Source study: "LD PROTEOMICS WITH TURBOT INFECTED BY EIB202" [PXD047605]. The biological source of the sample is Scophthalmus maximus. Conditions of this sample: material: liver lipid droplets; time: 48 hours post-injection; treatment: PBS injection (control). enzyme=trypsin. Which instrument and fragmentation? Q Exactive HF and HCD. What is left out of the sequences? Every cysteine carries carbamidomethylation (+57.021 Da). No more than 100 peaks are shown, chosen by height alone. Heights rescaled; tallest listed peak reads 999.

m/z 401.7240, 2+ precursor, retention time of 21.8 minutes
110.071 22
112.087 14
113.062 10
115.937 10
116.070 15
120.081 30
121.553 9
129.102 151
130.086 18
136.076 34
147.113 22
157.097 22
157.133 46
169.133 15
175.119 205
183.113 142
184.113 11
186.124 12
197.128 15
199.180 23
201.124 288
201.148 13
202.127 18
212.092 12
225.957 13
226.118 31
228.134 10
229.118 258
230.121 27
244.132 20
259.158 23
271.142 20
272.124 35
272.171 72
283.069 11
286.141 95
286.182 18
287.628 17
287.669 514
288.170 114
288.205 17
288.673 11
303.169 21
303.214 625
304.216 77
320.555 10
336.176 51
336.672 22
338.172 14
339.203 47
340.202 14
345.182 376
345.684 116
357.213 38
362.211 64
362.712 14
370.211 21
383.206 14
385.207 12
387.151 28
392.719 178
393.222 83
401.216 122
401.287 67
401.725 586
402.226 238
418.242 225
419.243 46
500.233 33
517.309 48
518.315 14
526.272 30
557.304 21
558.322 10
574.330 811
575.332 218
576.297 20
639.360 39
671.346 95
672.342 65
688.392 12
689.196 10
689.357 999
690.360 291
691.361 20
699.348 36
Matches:
1. LDGVDKR (99%)
Formula: C33H59N11O12
Calculated mass: 801.4345 Da
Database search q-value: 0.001
Observed mass: 801.433 Da
Peak labels: y1 at 175.12 | y2 at 303.21 | y3 at 418.24 | y4 at 517.31 | y4(2+) at 259.16 | y5 at 574.33 | y5(2+) at 287.67 | y6 at 689.36 | y6(2+) at 345.18 | b2 at 229.12 | b3 at 286.14 | b4 at 385.21 | b5 at 500.23 | y5-NH3 at 557.30 | y6-H2O at 671.35 | y6-H2O(2+) at 336.18 | y6-NH3(2+) at 336.67 | a2 at 201.12 | a4 at 357.21 | prec-H2O(2+) at 392.72 | prec(2+) at 401.73 | internal-GV-CO at 129.10 | internal-GV at 157.10 | internal-DGV at 272.12 | internal-DGVD at 387.15 | immonium R-NH3 at 112.09 | a2 13C at 202.13 | b2 13C at 230.12 | y5(2+) 13C at 288.17 | y5(2+) 13C2 at 288.67 | y2 13C at 304.22 | y6(2+) 13C at 345.68 | prec-H2O(2+) 13C at 393.22 | prec(2+) 13C at 402.23 | y3 13C at 419.24 | y4 13C at 518.32 | y5 13C at 575.33 | y6 13C at 690.36 | y6 13C2 at 691.36